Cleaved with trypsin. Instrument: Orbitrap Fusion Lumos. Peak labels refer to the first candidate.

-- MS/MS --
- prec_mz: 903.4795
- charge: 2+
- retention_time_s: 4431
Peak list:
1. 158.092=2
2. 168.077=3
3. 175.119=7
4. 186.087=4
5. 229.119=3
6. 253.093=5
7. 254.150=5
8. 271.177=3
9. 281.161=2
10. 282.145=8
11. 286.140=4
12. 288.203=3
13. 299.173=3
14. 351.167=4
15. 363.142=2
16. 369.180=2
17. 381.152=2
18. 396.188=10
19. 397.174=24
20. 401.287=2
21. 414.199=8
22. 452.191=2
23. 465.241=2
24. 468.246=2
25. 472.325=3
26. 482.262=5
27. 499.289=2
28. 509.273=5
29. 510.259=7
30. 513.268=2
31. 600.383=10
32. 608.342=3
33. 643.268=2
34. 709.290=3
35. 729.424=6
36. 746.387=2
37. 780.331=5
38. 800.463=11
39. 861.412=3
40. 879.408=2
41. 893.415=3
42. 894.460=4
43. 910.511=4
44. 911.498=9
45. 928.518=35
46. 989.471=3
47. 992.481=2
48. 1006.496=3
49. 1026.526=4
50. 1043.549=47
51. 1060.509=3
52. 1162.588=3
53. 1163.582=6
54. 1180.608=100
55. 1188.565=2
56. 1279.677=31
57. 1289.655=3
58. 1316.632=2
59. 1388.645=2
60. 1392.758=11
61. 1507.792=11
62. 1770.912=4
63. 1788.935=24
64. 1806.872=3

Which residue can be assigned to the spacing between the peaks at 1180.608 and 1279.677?
The gap comes to 99.069. The residue that fits is valine (V), residue mass 99.068.

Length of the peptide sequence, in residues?
Residues: 16.

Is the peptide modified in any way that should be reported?
No modification to report.

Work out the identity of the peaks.
175.119 → y1
288.203 → y2
401.287 → y3
472.325 → y4
600.383 → y5
729.424 → y6
800.463 → y7
928.518 → y8
1043.549 → y9
1180.608 → y10
1279.677 → y11
1392.758 → y12
1507.792 → y13
186.087 → b2
299.173 → b3
414.199 → b4
1006.496 → b9
910.511 → y8-H2O
911.498 → y8-NH3
1026.526 → y9-NH3
513.268 → y9-H2O++
1162.588 → y10-H2O
1163.582 → y10-NH3
168.077 → b2-H2O
281.161 → b3-H2O
282.145 → b3-NH3
396.188 → b4-H2O
397.174 → b4-NH3
509.273 → b5-H2O
510.259 → b5-NH3
608.342 → b6-H2O
746.387 → b7-NH3
861.412 → b8-NH3
989.471 → b9-NH3
1060.509 → b10-NH3
1188.565 → b11-H2O
1316.632 → b12-H2O
1388.645 → b13-NH3
158.092 → a2
271.177 → a3
229.119 → internal ID
253.093 → internal HD
286.140 → internal GID
381.152 → internal HDQ
452.191 → internal HDQA

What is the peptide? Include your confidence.
1. QGIDLVHDQAEQAILR | near certain, 99%